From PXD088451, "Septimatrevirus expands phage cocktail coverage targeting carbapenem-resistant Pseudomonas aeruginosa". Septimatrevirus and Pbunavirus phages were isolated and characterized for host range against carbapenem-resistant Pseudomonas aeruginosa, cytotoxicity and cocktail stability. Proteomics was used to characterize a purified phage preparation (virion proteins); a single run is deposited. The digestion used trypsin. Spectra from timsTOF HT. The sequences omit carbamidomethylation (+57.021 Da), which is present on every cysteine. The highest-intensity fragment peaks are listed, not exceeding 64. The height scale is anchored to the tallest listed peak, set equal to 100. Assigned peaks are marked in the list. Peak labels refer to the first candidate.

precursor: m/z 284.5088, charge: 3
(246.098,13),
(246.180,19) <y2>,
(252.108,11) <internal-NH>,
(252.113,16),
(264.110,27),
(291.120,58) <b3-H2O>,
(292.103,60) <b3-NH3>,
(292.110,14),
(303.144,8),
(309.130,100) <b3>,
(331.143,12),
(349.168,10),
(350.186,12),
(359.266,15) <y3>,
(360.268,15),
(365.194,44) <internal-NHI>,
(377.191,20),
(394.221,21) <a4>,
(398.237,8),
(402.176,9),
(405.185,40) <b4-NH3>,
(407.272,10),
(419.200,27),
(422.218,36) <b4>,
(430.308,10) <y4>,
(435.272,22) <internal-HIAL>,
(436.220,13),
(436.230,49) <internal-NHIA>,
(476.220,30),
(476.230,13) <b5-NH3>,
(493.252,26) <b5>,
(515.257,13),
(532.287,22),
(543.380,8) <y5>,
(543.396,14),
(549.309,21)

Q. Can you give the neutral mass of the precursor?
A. 850.505 Da; that is (m/z − 1.00728) times 3.

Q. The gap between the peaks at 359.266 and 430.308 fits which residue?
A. A difference of 71.042 is observed; it matches alanine (A), residue mass 71.037.

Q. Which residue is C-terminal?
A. Lysine (K)

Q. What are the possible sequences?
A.
* GNHIALVK (confidence 90%)

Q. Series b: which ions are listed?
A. b3, b4 and b5.

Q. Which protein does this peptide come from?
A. Virion protein (A0A6M4B745, Pseudomonas phage), residues 157 to 164.